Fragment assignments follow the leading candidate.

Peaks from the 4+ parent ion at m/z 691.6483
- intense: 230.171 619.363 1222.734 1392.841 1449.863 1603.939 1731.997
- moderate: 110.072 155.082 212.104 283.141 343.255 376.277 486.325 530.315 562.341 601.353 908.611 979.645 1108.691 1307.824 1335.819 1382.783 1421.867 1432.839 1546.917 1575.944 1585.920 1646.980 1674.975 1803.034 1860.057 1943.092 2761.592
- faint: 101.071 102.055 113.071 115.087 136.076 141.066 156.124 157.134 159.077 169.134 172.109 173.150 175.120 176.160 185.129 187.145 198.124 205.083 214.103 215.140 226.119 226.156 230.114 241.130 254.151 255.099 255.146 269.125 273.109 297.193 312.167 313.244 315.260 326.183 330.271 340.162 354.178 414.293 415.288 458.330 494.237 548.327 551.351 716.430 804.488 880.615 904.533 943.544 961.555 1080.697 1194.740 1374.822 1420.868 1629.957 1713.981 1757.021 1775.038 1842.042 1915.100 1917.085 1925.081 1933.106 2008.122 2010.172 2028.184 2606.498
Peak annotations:
| m/z | ion |
|---|---|
| 205.083 | y2 +DA |
| 562.341 | y3 +K(tmt) |
| 619.363 | y4 +G |
| 904.533 | y7 +TLA |
| 961.555 | y8 +G |
| 343.255 | b1 +(tmt)-L |
| 414.293 | b2 +A |
| 551.351 | b3 +H |
| 908.611 | b4 +K(tmt) |
| 979.645 | b5 +A |
| 1108.691 | b6 +E |
| 1222.734 | b7 +N |
| 1335.819 | b8 +L |
| 1392.841 | b9 +G |
| 1449.863 | b10 +G |
| 1546.917 | b11 +P |
| 1603.939 | b12 +G |
| 1674.975 | b13 +A |
| 1731.997 | b14 +G |
| 1803.034 | b15 +A |
| 1860.057 | b16 +G |
| 601.353 | y4-H2O |
| 943.544 | y8-H2O |
| 1374.822 | b9-H2O |
| 1432.839 | b10-NH3 |
| 716.430 | b10-H2O²⁺ |
| 1585.920 | b12-H2O |
| 1713.981 | b14-H2O |
| 1842.042 | b16-H2O |
| 1943.092 | b17-H2O |
| 315.260 | a1 |
| 880.615 | a4 |
| 1080.697 | a6 |
| 1194.740 | a7 |
| 1307.824 | a8 |
| 1421.867 | a10 |
| 1575.944 | a12 |
| 1646.980 | a13 |
| 1775.038 | a15 |
| 141.066 | GT-H2O internal |
| 155.082 | GP internal |
| 157.134 | LA-CO internal |
| 159.077 | GT internal |
| 185.129 | LA internal |
| 187.145 | TL-CO internal |
| 212.104 | GGP internal |
| 215.140 | TL internal |
| 226.119 | PGA internal |
| 230.114 | AGT internal |
| 269.125 | GGPG internal |
| 283.141 | GPGA internal |
| 354.178 | PGAGA internal |
| 415.288 | GK(tmt) internal |
| 486.325 | AGK(tmt) internal |
| 530.315 | GK(tmt)D internal |
| 102.055 | imm. E |
| 110.072 | imm. H |
| 230.171 | tag ion |
Match: (tmt)-LAHK(tmt)AENLGGPGAGAGTLAGK(tmt)DA 99%
Modified residues: a TMT 6/10/11-plex tag on the N-terminus, a TMT 6/10/11-plex tag on K4 and a TMT 6/10/11-plex tag on K21
Chemical formula: C112[13C]12H206N31[15N]3O36
Calculated monoisotopic mass: 2762.5648 Da
Precursor error: -0.2 ppm
Bond coverage: 19 of 22
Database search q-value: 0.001
Protein's organism: Homo sapiens
Measured neutral mass: 2762.564 Da

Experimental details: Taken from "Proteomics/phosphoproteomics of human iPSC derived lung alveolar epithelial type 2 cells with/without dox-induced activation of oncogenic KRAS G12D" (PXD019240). Organism: Homo sapiens. For digestion, trypsin was used. Measured on Q Exactive HF-X. Fragment peaks have been charge-reduced to 1+ wherever their charge could be determined.